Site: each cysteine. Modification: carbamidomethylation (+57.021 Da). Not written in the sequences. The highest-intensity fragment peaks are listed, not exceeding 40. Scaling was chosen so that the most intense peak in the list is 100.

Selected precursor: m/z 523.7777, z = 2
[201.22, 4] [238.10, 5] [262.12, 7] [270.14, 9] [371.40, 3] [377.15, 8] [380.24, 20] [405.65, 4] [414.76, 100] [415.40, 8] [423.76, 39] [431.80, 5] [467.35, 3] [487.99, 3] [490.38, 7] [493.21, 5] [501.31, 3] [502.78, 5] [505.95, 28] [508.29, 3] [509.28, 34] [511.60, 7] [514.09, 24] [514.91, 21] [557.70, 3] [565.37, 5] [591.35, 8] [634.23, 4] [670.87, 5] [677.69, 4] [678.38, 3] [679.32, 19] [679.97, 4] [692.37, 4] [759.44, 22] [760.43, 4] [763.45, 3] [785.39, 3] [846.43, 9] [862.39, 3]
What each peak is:
mz,ion
262.12,y2 +SR
377.15,y3 +D
505.95,y4 +E
634.23,y5 +K
763.45,y6 +E
785.39,b7
Candidate sequences: {"GLLEKEDSR": "fairly high"}
Modified residues: none | Calculated mass: 1045.5404 Da | Precursor error: +0.4 ppm | Bond coverage: 5 of 8 | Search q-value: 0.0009 | Protein match: Keratin, type I cytoskeletal 40 (Krt40, Q6IFX3) | Residues: 391-399 | Organism: Mus musculus | Observed mass: 1045.541 Da | Order not shown by the fragments: G1-L3, S8-R9

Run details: Taxon: Mus musculus. Experimental condition: strain: C57BL/6J; material: soleus muscle; treatment: hypergravity. The protein sample was treated with trypsin for digestion. MS/MS acquired on LTQ Orbitrap Elite. Fragments were measured at unit resolution, so match them within 0.5 m/z.